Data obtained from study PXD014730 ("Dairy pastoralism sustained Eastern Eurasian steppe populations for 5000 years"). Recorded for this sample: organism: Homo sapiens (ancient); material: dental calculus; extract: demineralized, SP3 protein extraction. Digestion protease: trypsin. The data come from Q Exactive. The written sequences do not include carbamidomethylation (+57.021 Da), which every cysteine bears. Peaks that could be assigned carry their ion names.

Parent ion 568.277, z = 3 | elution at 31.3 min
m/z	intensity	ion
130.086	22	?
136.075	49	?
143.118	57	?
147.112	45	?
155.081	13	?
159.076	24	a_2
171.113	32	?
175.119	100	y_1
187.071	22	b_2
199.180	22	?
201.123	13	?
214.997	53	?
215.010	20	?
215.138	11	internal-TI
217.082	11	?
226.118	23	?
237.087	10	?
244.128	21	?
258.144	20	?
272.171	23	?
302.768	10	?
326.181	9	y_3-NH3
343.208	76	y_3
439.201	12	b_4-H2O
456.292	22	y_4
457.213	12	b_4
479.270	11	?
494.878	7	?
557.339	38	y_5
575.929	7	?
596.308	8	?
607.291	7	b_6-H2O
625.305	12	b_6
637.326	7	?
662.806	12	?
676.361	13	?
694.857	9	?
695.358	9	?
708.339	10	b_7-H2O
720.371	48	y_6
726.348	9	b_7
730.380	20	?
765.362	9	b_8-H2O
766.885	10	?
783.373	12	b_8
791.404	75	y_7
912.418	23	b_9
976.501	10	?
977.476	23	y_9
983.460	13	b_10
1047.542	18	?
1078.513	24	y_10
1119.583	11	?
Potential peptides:
#1 EGRNPATGEAM[Dioxidation]TIPAR, very likely, 90%
Modifications: dioxidation on M11 | Monoisotopic mass: 1701.8104 Da | Bonds covered: 11 of 15 | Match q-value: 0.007 | Order taken from the database: E1-G2, R3-N4, P5-A6, P14-A15